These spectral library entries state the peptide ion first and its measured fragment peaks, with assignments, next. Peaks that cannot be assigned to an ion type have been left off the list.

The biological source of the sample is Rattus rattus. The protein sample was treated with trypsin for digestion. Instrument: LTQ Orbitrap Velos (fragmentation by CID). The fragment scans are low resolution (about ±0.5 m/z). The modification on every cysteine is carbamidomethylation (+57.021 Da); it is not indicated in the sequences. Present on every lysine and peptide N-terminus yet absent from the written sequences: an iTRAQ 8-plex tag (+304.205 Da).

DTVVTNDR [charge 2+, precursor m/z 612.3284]
[175.09,309] y(1)
[387.33,58] y(3)-NH3
[420.30,1000] b(1)
[421.41,87] b(1) isotope
[488.29,99] y(4)-NH3
[503.30,113] b(2)-H2O
[504.21,41] b(2)-H2O isotope
[505.23,169] y(4)
[506.29,54] y(4) isotope
[521.29,151] b(2)
[586.23,49] y(5)-H2O
[620.42,171] b(3)
[703.52,66] y(6)
[719.58,155] b(4)
[720.47,77] b(4) isotope
[804.51,649] y(7)
[805.51,247] y(7) isotope
[820.64,114] b(5)
[1049.60,174] b(7)
[1050.63,52] b(7) isotope
Estimated probability: 0.99

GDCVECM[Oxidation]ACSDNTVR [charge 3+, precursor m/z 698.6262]
[274.21,267] y(2)
[375.34,258] y(3)
[472.32,238] y(4)-NH3
[477.28,520] b(2)
[489.34,724] y(4)
[604.47,482] y(5)
[637.34,750] b(3)
[736.44,585] b(4)
[809.48,184] y(13)++
[851.55,746] y(7)
[865.59,1000] b(5)
[904.55,187] y(8)-H2O
[922.67,484] y(8)
[1069.53,177] y(9)
[1243.61,189] b(8)
Estimated probability: 0.99